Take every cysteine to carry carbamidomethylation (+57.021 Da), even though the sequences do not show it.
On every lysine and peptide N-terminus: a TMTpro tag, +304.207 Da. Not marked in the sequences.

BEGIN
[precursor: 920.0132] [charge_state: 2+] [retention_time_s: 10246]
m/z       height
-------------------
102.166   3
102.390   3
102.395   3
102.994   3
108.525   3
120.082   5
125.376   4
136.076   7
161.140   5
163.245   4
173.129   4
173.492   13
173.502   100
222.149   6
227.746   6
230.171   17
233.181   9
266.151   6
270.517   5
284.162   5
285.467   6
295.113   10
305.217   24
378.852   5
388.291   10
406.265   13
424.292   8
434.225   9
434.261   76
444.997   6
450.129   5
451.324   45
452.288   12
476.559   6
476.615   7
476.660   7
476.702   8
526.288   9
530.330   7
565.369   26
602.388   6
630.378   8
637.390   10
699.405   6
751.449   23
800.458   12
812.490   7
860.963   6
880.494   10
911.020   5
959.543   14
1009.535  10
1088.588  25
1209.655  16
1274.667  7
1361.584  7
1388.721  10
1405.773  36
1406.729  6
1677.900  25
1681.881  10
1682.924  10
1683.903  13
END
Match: EPVSLEEWNK [99%]
Modified residues: only the fixed ones
Monoisotopic mass: 1838.0071 Da
Share of listed intensity explained: 49%
Bond coverage: 7 of 9
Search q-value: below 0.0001
From protein: TBC1 domain family member 15 (Tbc1d15, Q9CXF4)
Protein's organism: Mus musculus
Order not fixed by the main ion series: P2-V3, S4-L5
Interpreted peaks: 434.261 (b(1)), 451.324 (y(1)), 1405.773 (y(9)), 565.369 (y(2)), 1088.588 (b(7)), 305.217 (cleaved tag), 751.449 (y(3)), 1209.655 (y(7)), 959.543 (b(6)), 406.265 (a(1)), 880.494 (y(4)), 1388.721 (b(9)), 1009.535 (y(5)), 526.288 (int(PVSLE)), 630.378 (b(3)), 1274.667 (b(8)), 812.490 (b(5)-H2O), 266.151 (int(PVS-H2O)), 699.405 (b(4)-H2O), 602.388 (a(3)), 911.020 (precursor-H2O^2+), 284.162 (int(PVS))

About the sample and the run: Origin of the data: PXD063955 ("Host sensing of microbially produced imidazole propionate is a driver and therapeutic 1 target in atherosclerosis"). Material from Mus musculus was analysed. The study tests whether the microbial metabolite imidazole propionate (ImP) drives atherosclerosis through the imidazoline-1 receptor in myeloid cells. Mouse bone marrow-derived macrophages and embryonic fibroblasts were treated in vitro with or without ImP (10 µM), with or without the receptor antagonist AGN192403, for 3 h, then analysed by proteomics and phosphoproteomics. Digested with trypsin. Run on Orbitrap Fusion, fragmented with HCD.